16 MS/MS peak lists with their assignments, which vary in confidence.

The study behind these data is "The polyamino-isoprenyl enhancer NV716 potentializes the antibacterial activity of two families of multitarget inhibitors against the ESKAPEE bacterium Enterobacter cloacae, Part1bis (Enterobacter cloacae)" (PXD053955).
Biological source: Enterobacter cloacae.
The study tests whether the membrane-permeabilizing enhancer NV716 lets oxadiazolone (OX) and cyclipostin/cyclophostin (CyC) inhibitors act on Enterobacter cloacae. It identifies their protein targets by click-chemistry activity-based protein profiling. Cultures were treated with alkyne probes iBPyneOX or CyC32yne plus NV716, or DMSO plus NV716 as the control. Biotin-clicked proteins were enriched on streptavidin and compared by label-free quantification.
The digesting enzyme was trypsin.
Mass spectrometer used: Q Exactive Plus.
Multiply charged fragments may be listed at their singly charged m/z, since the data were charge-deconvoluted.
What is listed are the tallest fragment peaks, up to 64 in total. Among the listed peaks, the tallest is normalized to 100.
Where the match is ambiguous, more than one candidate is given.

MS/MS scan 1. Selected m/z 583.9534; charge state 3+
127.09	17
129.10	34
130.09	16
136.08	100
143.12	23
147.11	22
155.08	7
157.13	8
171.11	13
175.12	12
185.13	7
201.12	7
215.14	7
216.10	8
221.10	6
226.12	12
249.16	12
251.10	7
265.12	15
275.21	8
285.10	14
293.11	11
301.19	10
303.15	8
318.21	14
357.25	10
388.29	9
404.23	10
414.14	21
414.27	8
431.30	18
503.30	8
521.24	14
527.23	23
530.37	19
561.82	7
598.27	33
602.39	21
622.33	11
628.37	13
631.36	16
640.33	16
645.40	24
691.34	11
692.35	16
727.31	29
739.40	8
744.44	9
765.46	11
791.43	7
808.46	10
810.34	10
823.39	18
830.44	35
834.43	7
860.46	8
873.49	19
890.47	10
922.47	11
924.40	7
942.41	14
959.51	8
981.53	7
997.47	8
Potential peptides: {"M[Oxidation]HELAETNYDVIK[Carbamyl]K": "90%"}
Molecular formula: C75H120N20O26S
Matched intensity: 50%
Order taken from the database: M1-H2, T7-N8
Annotation: 129.10 [y_1-H2O+], 130.09 [y_1-NH3+], 136.08 [Imm-Y], 147.11 [y_1+], 157.13 [internal LA-CO], 185.13 [internal LA], 216.10 [internal TN], 221.10 [b_2-CH4SO+], 285.10 [b_2+], 301.19 [y_2-NH3+], 318.21 [y_2+], 414.14 [b_3+], 414.27 [y_3-NH3+], 431.30 [y_3+], 527.23 [b_4+], 530.37 [y_4+], 598.27 [b_5+], 628.37 [y_5-NH3+], 645.40 [y_5+], 727.31 [b_6+], 791.43 [y_6-NH3+], 808.46 [y_6+], 810.34 [b_7-H2O+], 924.40 [b_8-H2O+], 942.41 [b_8+]

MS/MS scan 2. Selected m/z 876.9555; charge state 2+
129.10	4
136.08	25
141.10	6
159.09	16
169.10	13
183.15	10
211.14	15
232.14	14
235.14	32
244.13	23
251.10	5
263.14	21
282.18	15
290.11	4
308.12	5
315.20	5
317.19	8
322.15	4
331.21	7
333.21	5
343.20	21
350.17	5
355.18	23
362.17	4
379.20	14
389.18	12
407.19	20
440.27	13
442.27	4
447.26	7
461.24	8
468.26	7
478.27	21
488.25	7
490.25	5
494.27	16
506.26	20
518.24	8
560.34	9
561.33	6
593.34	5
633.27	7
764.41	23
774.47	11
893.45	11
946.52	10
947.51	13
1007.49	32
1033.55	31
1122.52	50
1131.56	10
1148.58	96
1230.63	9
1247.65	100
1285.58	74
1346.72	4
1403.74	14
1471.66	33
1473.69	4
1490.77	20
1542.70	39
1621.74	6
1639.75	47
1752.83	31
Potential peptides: {"VYSGVVN[Deamidated]SGDTILNSVK": "98%"}
Molecular formula: C76H125N19O28
Matched intensity: 50%
Order taken from the database: V1-Y2, G9-D10, T11-I12, S15-K17
Annotation: 129.10 [y_1-H2O+], 136.08 [Imm-Y], 235.14 [a_2+], 244.13 [internal SGV], 251.10 [internal YS], 263.14 [b_2+], 290.11 [internal YSG-H2O], 308.12 [internal YSG], 315.20 [y_3-H2O+], 333.21 [y_3+], 343.20 [internal SGVV], 350.17 [b_3+], 379.20 [a_4+], 389.18 [b_4-H2O+], 407.19 [b_4+], 442.27 [internal TILN], 447.26 [y_4+], 478.27 [a_5+], 488.25 [b_5-H2O+], 506.26 [b_5+], 560.34 [y_5+], 774.47 [y_7+], 946.52 [y_9+], 1033.55 [y_10+], 1131.56 [y_11-NH3+], 1148.58 [y_11+], 1230.63 [y_12-NH3+], 1247.65 [y_12+], 1346.72 [y_13+], 1403.74 [y_14+], 1490.77 [y_15+]

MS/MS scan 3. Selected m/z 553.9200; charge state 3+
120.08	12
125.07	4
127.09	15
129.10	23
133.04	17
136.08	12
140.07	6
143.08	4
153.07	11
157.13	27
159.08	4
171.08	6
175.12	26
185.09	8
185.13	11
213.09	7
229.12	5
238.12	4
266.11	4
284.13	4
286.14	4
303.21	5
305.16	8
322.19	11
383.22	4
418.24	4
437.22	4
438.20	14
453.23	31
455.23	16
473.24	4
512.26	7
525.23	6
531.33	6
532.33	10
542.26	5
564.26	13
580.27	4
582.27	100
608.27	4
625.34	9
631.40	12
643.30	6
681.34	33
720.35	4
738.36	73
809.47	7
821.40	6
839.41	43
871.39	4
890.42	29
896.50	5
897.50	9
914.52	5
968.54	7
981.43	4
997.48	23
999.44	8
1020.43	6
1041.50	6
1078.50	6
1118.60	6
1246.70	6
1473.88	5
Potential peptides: {"ETAK[Carbamyl]STC[Carbamidomethyl]TGVEMFR": "90%"}
Molecular formula: C67H110N20O25S2
Matched intensity: 56%
Order taken from the database: E1-K4, S5-T6
Annotation: 120.08 [Imm-F], 133.04 [Imm-C(cam)], 159.08 [internal TG], 175.12 [y_1+], 213.09 [b_2-H2O+], 229.12 [internal VE], 284.13 [b_3-H2O+], 286.14 [internal GVE], 305.16 [y_2-NH3+], 322.19 [y_2+], 453.23 [y_3+], 455.23 [b_4-H2O+], 473.24 [b_4+], 542.26 [b_5-H2O+], 564.26 [y_4-H2O+], 582.27 [y_4+], 643.30 [b_6-H2O+], 681.34 [y_5+], 720.35 [y_6-H2O+], 738.36 [y_6+], 821.40 [y_7-H2O+], 839.41 [y_7+], 981.43 [y_8-H2O+], 999.44 [y_8+]

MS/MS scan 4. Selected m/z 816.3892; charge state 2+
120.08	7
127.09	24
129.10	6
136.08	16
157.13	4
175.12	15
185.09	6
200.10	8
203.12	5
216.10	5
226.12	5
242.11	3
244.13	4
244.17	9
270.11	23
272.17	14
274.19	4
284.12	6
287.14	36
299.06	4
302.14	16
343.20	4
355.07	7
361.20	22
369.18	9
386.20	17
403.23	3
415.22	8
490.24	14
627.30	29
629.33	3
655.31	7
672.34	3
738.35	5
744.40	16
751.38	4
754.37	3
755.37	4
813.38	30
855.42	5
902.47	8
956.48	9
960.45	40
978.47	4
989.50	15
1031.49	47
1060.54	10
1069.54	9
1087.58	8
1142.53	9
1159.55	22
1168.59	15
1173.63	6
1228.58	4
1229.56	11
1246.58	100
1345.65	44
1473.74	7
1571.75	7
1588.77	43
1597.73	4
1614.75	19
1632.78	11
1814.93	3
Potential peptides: {"DK[Carbamyl]VSQAFWHEWR": "45%", "[Carbamyl]-DKVSQAFWHEWR": "40%"}
Positional isomers that this scan does not fully resolve.
Annotation for the leading candidate: 120.08 [Imm-F], 175.12 [y_1+], 200.10 [internal QA], 216.10 [internal SQ], 270.11 [b_2-NH3+], 287.14 [b_2+], 361.20 [y_2+], 369.18 [b_3-NH3+], 386.20 [b_3+], 490.24 [y_3+], 627.30 [y_4+], 655.31 [b_6-NH3+], 813.38 [y_5+], 960.45 [y_6+], 1031.49 [y_7+], 1159.55 [y_8+], 1228.58 [y_9-H2O+], 1229.56 [y_9-NH3+], 1246.58 [y_9+], 1345.65 [y_10+]

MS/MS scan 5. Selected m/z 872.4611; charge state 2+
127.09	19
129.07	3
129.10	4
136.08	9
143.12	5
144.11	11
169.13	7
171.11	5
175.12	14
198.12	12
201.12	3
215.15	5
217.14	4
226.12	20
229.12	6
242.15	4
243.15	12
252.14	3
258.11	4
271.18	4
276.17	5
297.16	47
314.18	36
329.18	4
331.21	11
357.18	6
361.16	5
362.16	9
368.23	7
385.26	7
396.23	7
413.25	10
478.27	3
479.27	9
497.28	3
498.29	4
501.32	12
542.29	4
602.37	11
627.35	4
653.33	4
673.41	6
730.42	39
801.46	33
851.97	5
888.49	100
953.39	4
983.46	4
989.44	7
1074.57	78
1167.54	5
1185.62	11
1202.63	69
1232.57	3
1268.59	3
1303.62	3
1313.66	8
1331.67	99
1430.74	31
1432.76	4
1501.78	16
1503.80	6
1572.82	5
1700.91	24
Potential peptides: {"K[Carbamyl]AAVEQWSAGATGLGVR": "90%"}
Molecular formula: C75H122N24O24
Matched intensity: 80%
Order taken from the database: G13-L14, G15-V16
Annotation: 129.07 [internal AG], 143.12 [internal AV-CO], 144.11 [a_1+], 171.11 [internal AV], 175.12 [y_1+], 201.12 [internal VE-CO], 215.15 [a_2+], 226.12 [b_2-NH3+], 229.12 [internal VE], 242.15 [internal AAV], 243.15 [b_2+], 258.11 [internal EQ], 297.16 [b_3-NH3+], 314.18 [b_3+], 329.18 [internal TGLG], 331.21 [y_3+], 357.18 [internal VEQ], 385.26 [a_4+], 396.23 [b_4-NH3+], 413.25 [b_4+], 501.32 [y_5+], 542.29 [b_5+], 602.37 [y_6+], 653.33 [b_6-NH3+], 673.41 [y_7+], 730.42 [y_8+], 801.46 [y_9+], 888.49 [y_10+], 1074.57 [y_11+], 1202.63 [y_12+], 1313.66 [y_13-H2O+], 1331.67 [y_13+], 1430.74 [y_14+], 1501.78 [y_15+], 1572.82 [y_16+]

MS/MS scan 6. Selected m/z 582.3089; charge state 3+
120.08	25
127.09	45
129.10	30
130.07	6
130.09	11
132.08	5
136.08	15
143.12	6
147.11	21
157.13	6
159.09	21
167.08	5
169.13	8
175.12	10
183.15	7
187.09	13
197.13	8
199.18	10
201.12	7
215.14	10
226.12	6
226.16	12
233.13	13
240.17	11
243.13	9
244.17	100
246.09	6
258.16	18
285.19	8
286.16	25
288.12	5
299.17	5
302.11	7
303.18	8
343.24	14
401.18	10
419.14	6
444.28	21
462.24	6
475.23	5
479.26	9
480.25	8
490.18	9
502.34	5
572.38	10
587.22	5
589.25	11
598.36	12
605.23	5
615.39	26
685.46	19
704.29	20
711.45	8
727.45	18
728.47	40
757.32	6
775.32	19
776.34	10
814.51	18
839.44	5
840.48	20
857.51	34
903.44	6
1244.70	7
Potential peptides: {"VWDSTDALELK[Carbamyl]TVPK": "90%"}
Molecular formula: C78H125N19O26
Matched intensity: 60%
Order taken from the database: V1-W2, S4-D6
Annotation: 129.10 [y_1-H2O+], 130.09 [y_1-NH3+], 147.11 [y_1+], 159.09 [Imm-W], 169.13 [internal VP-CO], 197.13 [internal VP], 201.12 [internal TV], 215.14 [internal LE-CO], 226.16 [y_2-H2O+], 243.13 [internal LE], 244.17 [y_2+], 258.16 [a_2+], 285.19 [internal LK[Carbamyl]], 286.16 [b_2+], 288.12 [internal TDA], 302.11 [internal WD], 343.24 [y_3+], 401.18 [b_3+], 419.14 [internal DSTD], 444.28 [y_4+], 598.36 [y_5-NH3+], 615.39 [y_5+], 704.29 [b_6+], 711.45 [y_6-NH3+], 728.47 [y_6+], 757.32 [b_7-H2O+], 775.32 [b_7+], 840.48 [y_7-NH3+], 857.51 [y_7+]

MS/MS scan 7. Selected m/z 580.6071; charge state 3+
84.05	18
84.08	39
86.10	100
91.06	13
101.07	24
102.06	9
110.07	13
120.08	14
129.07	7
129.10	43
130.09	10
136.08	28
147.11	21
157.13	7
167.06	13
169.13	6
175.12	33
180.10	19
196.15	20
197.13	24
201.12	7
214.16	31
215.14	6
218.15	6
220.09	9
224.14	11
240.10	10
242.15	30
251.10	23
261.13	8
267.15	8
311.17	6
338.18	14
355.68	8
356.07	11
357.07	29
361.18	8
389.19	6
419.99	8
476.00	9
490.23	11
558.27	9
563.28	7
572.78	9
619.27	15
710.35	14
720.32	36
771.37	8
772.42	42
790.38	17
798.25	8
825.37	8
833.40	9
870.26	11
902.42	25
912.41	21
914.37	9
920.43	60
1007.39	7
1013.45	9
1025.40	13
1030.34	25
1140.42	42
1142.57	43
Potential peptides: {"K[Formyl]QIEEATSDYDREK": "25%", "[Formyl]-KQIEEATSDYDREK": "5%"}
Positional isomers that this scan does not fully resolve.
Annotation for the leading candidate: 84.05 [Imm-E-H2O], 84.08 [Imm-K-NH3], 86.10 [Imm-L/I], 101.07 [Imm-Q], 102.06 [Imm-E], 129.10 [a_1+], 130.09 [y_1-NH3+], 136.08 [Imm-Y], 147.11 [y_1+], 267.15 [b_2-H2O+], 355.68 [y_5++], 710.35 [y_5+], 825.37 [y_6+], 912.41 [y_7+], 1013.45 [y_8+]

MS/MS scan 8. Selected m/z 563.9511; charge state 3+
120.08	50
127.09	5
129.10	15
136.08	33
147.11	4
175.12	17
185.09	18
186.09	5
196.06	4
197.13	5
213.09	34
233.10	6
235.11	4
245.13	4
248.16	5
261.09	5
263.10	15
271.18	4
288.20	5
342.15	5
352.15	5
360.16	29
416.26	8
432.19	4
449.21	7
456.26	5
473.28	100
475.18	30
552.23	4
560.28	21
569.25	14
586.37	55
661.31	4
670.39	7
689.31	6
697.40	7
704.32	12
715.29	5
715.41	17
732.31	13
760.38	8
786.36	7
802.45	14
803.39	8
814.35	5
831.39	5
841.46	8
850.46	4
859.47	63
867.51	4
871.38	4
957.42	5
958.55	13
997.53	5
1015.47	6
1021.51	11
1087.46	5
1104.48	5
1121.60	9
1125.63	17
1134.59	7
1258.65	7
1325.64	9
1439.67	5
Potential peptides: {"MEK[Carbamyl]HYVGSEIGQLR": "90%"}
Molecular formula: C72H116N22O23S
Matched intensity: 55%
Order taken from the database: M1-E2
Annotation: 136.08 [Imm-Y], 175.12 [y_1+], 186.09 [internal GQ], 233.10 [a_2+], 261.09 [b_2+], 271.18 [y_2-NH3+], 288.20 [y_2+], 416.26 [y_3+], 432.19 [b_3+], 456.26 [y_4-NH3+], 473.28 [y_4+], 552.23 [b_4-NH3+], 569.25 [b_4+], 586.37 [y_5+], 697.40 [y_6-H2O+], 704.32 [a_5+], 715.29 [b_5-NH3+], 715.41 [y_6+], 732.31 [b_5+], 802.45 [y_7+], 803.39 [a_6+], 814.35 [b_6-NH3+], 831.39 [b_6+], 841.46 [y_8-H2O+], 859.47 [y_8+], 871.38 [b_7-NH3+], 957.42 [b_8-H2O+], 1087.46 [b_9-NH3+], 1104.48 [b_9+], 1121.60 [y_10+], 1258.65 [y_11+]

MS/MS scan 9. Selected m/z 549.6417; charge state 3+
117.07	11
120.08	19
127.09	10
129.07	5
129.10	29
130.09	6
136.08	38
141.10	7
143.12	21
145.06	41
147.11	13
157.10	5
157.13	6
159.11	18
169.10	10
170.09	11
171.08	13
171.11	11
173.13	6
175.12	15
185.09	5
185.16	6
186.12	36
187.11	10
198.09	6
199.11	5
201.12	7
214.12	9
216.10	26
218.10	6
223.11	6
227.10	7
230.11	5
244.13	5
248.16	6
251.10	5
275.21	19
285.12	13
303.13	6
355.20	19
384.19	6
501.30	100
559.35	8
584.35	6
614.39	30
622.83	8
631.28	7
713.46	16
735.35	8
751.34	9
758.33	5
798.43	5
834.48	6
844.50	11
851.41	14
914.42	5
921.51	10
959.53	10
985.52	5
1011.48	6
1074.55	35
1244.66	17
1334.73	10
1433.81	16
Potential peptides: {"NVVLDK[Carbamidomethyl]SFGAPTITK": "40%", "NVVLD[Carbamidomethyl]KSFGAPTITK": "30%"}
Positional isomers that this scan does not fully resolve.
Annotation for the leading candidate: 120.08 [Imm-F], 129.10 [y_1-H2O+], 130.09 [y_1-NH3+], 147.11 [y_1+], 186.12 [a_2+], 214.12 [b_2+], 248.16 [y_2+], 355.20 [b_6-NH3++], 559.35 [y_5+], 834.48 [y_8+], 921.51 [y_9+], 1334.73 [y_12+], 1433.81 [y_13+]

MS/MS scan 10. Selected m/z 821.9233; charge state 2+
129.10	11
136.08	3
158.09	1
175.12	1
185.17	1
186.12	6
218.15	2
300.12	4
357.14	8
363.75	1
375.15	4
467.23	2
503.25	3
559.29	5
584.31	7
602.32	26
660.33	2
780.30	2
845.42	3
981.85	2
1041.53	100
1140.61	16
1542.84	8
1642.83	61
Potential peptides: {"[Formyl]-TSTGKVPVNATPESAR": "20%", "TS[Formyl]TGKVPVNATPESAR": "10%"}
Positional isomers that this scan does not fully resolve.
Annotation for the leading candidate: 158.09 [y_1-NH3+], 175.12 [y_1+], 186.12 [internal GK], 300.12 [b_3-H2O+], 357.14 [b_4-H2O+], 375.15 [b_4+], 503.25 [b_5+], 559.29 [y_5+], 584.31 [b_6-H2O+], 602.32 [b_6+], 660.33 [y_6+], 845.42 [y_8+], 1041.53 [y_10+], 1140.61 [y_11+]

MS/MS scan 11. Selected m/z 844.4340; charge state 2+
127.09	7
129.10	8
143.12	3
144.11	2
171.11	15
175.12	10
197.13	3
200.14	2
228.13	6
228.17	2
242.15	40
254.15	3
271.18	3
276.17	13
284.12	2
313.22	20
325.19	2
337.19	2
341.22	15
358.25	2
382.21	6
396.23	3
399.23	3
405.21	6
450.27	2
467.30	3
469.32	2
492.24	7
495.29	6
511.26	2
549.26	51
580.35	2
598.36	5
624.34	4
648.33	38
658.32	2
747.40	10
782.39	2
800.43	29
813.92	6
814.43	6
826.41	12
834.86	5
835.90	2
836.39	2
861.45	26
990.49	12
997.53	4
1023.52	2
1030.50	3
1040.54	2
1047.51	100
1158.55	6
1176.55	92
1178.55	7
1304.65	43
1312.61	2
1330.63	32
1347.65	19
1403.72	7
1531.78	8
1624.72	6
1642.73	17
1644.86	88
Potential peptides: {"IGAVK[Carbamyl]EGENVVGSETR": "90%"}
Molecular formula: C69H118N22O27
Matched intensity: 63%
Order taken from the database: I1-G2
Annotation: 143.12 [a_2+], 171.11 [b_2+], 175.12 [y_1+], 228.13 [internal GAV], 242.15 [b_3+], 271.18 [internal VK[Carbamyl]], 276.17 [y_2+], 313.22 [a_4+], 341.22 [b_4+], 399.23 [internal GAVK[Carbamyl]], 405.21 [y_3+], 492.24 [y_4+], 495.29 [b_5-NH3+], 549.26 [y_5+], 624.34 [b_6-NH3+], 648.33 [y_6+], 747.40 [y_7+], 861.45 [y_8+], 990.49 [y_9+], 1023.52 [b_10-NH3+], 1040.54 [b_10+], 1047.51 [y_10+], 1158.55 [y_11-H2O+], 1176.55 [y_11+], 1330.63 [y_12-NH3+], 1347.65 [y_12+]

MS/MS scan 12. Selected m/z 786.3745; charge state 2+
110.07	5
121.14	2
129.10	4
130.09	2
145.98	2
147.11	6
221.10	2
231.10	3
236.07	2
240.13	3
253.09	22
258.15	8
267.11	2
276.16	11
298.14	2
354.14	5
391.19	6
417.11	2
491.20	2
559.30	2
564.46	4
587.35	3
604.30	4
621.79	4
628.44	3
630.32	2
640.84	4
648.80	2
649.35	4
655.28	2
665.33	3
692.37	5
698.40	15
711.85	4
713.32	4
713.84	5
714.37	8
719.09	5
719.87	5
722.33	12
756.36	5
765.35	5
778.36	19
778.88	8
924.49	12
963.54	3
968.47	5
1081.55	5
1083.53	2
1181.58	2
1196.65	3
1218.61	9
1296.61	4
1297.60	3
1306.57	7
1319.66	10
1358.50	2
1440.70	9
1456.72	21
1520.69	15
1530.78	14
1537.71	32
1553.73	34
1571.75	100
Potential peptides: {"DHTHLALNKEDEK, carrying a sodium ion in place of a proton (+21.982 Da) at an undetermined site": "90%"}
Annotation: 110.07 [Imm-H], 129.10 [y_1-H2O+], 130.09 [y_1-NH3+], 147.11 [y_1+], 253.09 [b_2+], 258.15 [y_2-H2O+], 276.16 [y_2+], 354.14 [b_3+], 391.19 [y_3+], 491.20 [b_4+], 648.80 [b_11++], 713.32 [b_12++], 719.87 [y_12-H2O++], 968.47 [y_8+], 1081.55 [y_9+], 1181.58 [b_10+], 1218.61 [y_10+], 1296.61 [b_11+], 1319.66 [y_11+], 1456.72 [y_12+], 1571.75 [parent+]

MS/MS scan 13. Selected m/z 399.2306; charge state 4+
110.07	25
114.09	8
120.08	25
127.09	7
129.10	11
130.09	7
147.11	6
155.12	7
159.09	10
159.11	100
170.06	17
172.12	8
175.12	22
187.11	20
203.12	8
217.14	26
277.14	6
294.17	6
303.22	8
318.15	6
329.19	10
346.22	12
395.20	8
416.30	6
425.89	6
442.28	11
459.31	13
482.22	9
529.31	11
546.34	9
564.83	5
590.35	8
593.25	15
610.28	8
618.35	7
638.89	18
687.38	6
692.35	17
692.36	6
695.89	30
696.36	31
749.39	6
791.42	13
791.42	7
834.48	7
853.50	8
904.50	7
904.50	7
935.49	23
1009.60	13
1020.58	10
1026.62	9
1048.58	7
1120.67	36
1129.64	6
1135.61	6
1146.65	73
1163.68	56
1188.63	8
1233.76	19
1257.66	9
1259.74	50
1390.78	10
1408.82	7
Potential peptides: {"SVMLHRPNLSLK[Carbamyl]R": "90%"}
Molecular formula: C68H120N24O18S
Matched intensity: 56%
Order taken from the database: S1-V2, R6-N8
Annotation: 110.07 [Imm-H], 159.11 [a_2+], 175.12 [y_1+], 187.11 [b_2+], 294.17 [internal HR], 318.15 [b_3+], 329.19 [y_2-NH3+], 346.22 [y_2+], 442.28 [y_3-NH3+], 459.31 [y_3+], 529.31 [y_4-NH3+], 546.34 [y_4+], 638.89 [y_10++], 695.89 [y_11-NH3++], 853.50 [y_7-NH3+], 935.49 [b_8+], 1020.58 [a_9+], 1026.62 [y_8+], 1048.58 [b_9+], 1135.61 [b_10+], 1146.65 [y_9-NH3+], 1163.68 [y_9+], 1259.74 [y_10-NH3+], 1390.78 [y_11-NH3+]

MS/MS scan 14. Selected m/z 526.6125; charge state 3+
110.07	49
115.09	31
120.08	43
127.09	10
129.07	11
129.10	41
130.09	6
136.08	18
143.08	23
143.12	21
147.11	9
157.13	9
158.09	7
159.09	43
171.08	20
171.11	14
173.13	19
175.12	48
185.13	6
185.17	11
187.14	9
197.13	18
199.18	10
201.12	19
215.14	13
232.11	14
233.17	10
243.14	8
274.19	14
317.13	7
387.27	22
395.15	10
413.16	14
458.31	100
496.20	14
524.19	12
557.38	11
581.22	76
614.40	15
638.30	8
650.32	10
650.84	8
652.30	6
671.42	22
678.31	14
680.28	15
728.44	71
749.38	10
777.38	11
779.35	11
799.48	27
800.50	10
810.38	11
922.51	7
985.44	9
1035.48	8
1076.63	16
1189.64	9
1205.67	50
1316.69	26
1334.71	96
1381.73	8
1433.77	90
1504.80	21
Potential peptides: {"AAVEEGVVAGGGVALVR + an aluminium ion in place of three protons (+23.958 Da) (site open)": "90%"}
Annotation: 115.09 [a_2+], 143.08 [b_2+], 158.09 [y_1-NH3+], 175.12 [y_1+], 274.19 [y_2+], 387.27 [y_3+], 395.15 [b_4+], 458.31 [y_4+], 496.20 [a_5+], 524.19 [b_5+], 557.38 [y_5+], 581.22 [b_6+], 614.40 [y_6+], 671.42 [y_7+], 680.28 [b_7+], 728.44 [y_8+], 779.35 [b_8+], 799.48 [y_9+]

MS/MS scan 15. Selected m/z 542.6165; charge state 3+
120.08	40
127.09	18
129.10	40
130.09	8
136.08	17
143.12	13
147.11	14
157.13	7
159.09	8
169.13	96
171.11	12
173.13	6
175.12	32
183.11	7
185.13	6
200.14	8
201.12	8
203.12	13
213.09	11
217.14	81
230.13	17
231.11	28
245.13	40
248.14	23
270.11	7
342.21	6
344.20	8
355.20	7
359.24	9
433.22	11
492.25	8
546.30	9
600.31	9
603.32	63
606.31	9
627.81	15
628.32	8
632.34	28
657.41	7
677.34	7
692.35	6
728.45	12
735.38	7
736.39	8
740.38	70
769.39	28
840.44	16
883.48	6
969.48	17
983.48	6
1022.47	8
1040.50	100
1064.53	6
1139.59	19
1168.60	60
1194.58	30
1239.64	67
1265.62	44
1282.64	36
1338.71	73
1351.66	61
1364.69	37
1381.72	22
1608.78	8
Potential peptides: {"LMVAK[Carbamyl]GGWHGLGNSR": "90%"}
Molecular formula: C70H112N24O19S
Matched intensity: 42%
Order taken from the database: L1-M2, G7-W8, G12-N13
Annotation: 143.12 [internal VA-CO], 159.09 [Imm-W], 171.11 [internal VA], 175.12 [y_1+], 217.14 [a_2+], 245.13 [b_2+], 344.20 [b_3+], 433.22 [y_4+], 492.25 [y_9++], 546.30 [y_5+], 603.32 [y_6+], 606.31 [y_11++], 740.38 [y_7+], 983.48 [y_9+], 1040.50 [y_10+], 1194.58 [y_11-NH3+], 1265.62 [y_12-NH3+], 1282.64 [y_12+], 1364.69 [b_13+], 1381.72 [y_13+]

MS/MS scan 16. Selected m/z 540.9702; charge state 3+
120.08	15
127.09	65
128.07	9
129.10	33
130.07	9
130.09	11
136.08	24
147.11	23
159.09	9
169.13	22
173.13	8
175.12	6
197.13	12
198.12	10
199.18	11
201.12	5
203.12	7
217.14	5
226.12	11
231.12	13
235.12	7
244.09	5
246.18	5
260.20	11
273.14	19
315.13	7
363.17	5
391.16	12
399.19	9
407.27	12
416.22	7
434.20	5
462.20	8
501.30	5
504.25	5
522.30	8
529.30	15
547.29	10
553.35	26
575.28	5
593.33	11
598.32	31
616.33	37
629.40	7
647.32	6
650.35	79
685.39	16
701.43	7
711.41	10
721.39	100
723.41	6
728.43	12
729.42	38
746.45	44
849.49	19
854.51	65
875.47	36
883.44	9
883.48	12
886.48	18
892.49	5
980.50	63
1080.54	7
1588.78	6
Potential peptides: no reliable match